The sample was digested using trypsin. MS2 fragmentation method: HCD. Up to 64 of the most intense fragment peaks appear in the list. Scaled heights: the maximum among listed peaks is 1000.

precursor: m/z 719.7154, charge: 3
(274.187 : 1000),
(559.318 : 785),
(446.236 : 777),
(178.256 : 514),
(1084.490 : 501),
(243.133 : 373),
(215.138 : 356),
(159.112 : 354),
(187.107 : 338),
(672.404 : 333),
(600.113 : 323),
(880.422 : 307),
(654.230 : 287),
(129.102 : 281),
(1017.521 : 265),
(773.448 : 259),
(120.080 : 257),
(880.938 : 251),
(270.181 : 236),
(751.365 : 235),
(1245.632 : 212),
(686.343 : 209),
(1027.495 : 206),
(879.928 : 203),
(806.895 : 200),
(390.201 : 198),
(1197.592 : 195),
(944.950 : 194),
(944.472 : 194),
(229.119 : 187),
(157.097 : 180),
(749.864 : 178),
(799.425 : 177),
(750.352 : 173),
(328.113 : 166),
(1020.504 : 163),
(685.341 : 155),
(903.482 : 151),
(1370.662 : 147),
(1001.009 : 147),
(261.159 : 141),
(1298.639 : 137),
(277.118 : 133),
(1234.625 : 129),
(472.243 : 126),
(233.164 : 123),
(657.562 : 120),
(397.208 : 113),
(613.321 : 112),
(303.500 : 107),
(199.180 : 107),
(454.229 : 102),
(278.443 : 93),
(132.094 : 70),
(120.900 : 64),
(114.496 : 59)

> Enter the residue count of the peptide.
It contains 20 residues.

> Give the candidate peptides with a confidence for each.
SVIDGLDVLDLDETILGDVR
Est. probability: 99%
Not ruled out: none in contention

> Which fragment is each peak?
274.187 (y2) | 559.318 (y5) | 446.236 (y4) | 159.112 (a2) | 187.107 (b2) | 672.404 (y6) | 1017.521 (y9) | 773.448 (y7) | 1245.632 (y11) | 799.425 (b8) | 472.243 (b5) | 397.208 (b4-H2O) | 454.229 (b5-H2O)

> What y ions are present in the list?
y2, y4, y5, y6, y7, y9 and y11.